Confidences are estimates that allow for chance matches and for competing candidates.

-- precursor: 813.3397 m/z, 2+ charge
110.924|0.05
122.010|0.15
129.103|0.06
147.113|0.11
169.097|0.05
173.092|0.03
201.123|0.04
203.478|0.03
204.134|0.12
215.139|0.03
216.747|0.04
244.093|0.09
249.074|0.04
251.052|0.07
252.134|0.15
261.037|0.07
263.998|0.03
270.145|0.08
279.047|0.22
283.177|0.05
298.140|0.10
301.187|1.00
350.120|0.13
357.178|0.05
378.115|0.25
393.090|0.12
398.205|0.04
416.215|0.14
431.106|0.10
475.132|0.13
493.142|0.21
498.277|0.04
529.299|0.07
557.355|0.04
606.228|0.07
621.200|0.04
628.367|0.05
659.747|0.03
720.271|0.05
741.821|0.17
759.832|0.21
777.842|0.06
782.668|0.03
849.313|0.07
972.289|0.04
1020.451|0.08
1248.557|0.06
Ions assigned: 147.113 [y1], 204.134 [y2], 301.187 [y3], 416.215 [y4], 529.299 [y5], 628.367 [y6], 1020.451 [y9], 1248.557 [y11], 279.047 [b2], 378.115 [b3], 493.142 [b4], 606.228 [b5], 720.271 [b6], 849.313 [b7], 129.103 [y1-H2O], 283.177 [y3-H2O], 398.205 [y4-H2O], 261.037 [b2-H2O], 475.132 [b4-H2O], 251.052 [a2], 350.120 [a3], 244.093 [int NE], 249.074 [int C(+45.99)V], 357.178 [int INE], 393.090 [int NEC(+45.99)]
Candidates, best first:
- (+27.99)-TC(+45.99)VDINEC(+45.99)VLDPGK [probable]
Precursor mass error: +2.7 ppm; Explained intensity: 68%; Cleavages seen: 12 of 13; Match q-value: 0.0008; Source protein: Fibrillin-1 (Fbn1, Q61554); Neutral mass: 1624.665 Da; Residues the ladder does not order: T1-C2

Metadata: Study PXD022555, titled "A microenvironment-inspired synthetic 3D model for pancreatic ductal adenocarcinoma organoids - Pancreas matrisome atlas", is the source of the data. This one is from Mus musculus. Sample details: strain: C57BL/6; material: pancreas; health: normal; extract: extracellular matrix proteins. Protease used: trypsin. The experiment used Q Exactive HF-X as its mass spectrometer.